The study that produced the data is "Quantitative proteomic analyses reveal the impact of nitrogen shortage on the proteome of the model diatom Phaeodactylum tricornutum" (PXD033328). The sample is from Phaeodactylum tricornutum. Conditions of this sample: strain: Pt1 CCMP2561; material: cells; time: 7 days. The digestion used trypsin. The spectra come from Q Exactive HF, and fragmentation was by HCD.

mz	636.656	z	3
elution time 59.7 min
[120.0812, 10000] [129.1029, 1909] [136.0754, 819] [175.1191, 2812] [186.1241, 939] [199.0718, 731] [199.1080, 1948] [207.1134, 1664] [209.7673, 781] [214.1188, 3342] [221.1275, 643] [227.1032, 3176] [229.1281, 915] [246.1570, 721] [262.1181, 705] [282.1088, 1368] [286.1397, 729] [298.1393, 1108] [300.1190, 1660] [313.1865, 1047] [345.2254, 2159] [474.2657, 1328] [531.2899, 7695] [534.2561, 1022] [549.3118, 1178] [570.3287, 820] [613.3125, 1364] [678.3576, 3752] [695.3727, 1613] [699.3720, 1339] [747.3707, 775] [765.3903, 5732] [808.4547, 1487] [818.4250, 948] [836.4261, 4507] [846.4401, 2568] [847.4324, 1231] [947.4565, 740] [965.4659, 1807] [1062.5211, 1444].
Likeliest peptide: VNVKEEFPEASFGEVAR
Conf.: firm, 99%
Other candidates: -
Modifications: none
Elemental formula: C85H130N22O28
Intensity explained: 79%
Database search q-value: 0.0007
Protein: HMG box domain-containing protein (PHATRDRAFT_24886, B7FQD6)
Protein's organism: Phaeodactylum tricornutum
Measured neutral mass: 1906.946 Da
Residues whose order the peaks leave open: V1-N2, K4-E5
Labelled peaks:
120.0812: Imm-F
175.1191: y1
186.1241: a2
199.1080: int. PE-CO
214.1188: b2
227.1032: int. PE
229.1281: y2-NH3
246.1570: y2
286.1397: int. GEV
298.1393: int. PEA
313.1865: b3
345.2254: y3
474.2657: y4
531.2899: y5
534.2561: int. KEEF
570.3287: b5
678.3576: y6
699.3720: b6
747.3707: y7-H2O
765.3903: y7
818.4250: y8-H2O
836.4261: y8
846.4401: b7
947.4565: y9-H2O
965.4659: y9
1062.5211: y10